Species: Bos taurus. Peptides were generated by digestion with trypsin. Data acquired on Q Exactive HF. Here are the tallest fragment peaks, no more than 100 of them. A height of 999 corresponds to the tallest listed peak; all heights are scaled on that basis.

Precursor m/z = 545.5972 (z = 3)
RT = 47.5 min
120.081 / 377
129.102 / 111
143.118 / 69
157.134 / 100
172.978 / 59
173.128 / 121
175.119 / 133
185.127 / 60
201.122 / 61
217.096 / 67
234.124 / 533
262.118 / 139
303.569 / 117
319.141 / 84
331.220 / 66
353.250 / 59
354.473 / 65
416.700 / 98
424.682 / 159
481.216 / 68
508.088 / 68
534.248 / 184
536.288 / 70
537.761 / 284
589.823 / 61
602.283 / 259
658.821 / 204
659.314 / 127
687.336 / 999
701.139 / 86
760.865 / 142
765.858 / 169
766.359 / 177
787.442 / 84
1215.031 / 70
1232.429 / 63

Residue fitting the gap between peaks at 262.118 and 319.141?
The separation is 57.023, consistent with glycine (G) at residue mass 57.021.

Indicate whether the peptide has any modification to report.
None to report.

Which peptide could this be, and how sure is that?
NFGLELEENEERR, almost certain, 99%

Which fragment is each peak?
[(175.119, "y1"), (331.220, "y2"), (416.700, "y6(2+)"), (481.216, "y7(2+)"), (537.761, "y8(2+)"), (602.283, "y9(2+)"), (658.821, "y10(2+)"), (687.336, "y11(2+)"), (760.865, "y12(2+)"), (262.118, "b2"), (319.141, "b3"), (234.124, "a2"), (120.081, "imm F")]

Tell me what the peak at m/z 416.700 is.
m/z 416.700 is labelled y6(2+), which refers to the last 6 residues (ENEERR), charge 2+.

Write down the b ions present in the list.
b2 and b3.

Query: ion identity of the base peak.
What appears at m/z 687.336 is y11(2+), namely the last 11 residues (GLELEENEERR), charge 2+.